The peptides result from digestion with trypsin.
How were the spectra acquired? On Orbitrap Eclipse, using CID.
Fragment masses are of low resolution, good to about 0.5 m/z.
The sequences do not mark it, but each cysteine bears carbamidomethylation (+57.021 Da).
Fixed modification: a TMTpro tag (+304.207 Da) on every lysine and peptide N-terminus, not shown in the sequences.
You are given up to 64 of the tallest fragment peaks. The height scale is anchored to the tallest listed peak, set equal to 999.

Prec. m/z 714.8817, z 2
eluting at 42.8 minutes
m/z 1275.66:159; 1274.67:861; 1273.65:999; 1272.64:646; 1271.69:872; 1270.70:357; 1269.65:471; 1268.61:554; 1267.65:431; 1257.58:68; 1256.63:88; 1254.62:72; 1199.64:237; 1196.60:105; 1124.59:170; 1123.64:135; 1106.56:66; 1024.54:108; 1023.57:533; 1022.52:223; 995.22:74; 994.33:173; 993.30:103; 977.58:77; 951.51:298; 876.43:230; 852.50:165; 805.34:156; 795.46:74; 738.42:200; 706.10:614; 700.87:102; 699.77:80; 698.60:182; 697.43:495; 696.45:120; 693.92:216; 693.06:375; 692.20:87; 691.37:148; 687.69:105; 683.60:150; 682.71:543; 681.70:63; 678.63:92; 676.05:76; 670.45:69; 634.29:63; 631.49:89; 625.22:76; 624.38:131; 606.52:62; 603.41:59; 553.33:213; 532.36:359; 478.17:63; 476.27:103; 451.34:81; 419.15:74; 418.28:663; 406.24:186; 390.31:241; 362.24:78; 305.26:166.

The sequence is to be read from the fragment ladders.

The precursor ion at m/z 714.8817 carries charge 2+, so its neutral mass is 1427.749 Da.

y series, C-terminal residue first, counted from water plus a proton (19.018):
y? 478.17: +459.15 = a stretch that the mass alone does not identify
y? 634.29: +156.12 = a gap consistent with R, or G + V
y? 691.37: +57.08 = G
y? 805.34: +113.97 = N
y? 876.43: +71.09 = A
y? 1023.57: +147.14 = F
Whole peptide (MH+) minus the last y ion: 405.19 = T with the terminal +304.21

b series, N-terminal residue first, counted from a proton (1.007):
b1 406.24: +405.23 = T with the terminal +304.21
b2 553.33: +147.09 = F
b3 624.38: +71.05 = A
b4 738.42: +114.04 = N
b5 795.46: +57.04 = G
b6 852.50: +57.04 = G
b7 951.51: +99.01 = V
b8 1022.52: +71.01 = A
b9 1123.64: +101.12 = T
b10 1254.62: +130.98 = M
Subtract the last b ion from the whole peptide (MH+, less water): 156.13 = R

The peptide comes out as TFANGGVATMR, calculated mass 1427.752 Da.

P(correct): 99%
Annotated peaks:
706.10: precursor-18^2
1023.57: y10
951.51: b7
876.43: y9
1022.52: b8
553.33: b2
738.42: b4
406.24: b1
852.50: b6
805.34: y8
691.37: y7
1123.64: b9
624.38: b3
1024.54: y10+i
692.20: y7+i
795.46: b5
1254.62: b10
1106.56: b9-17
478.17: y4
634.29: y6
606.52: b3-18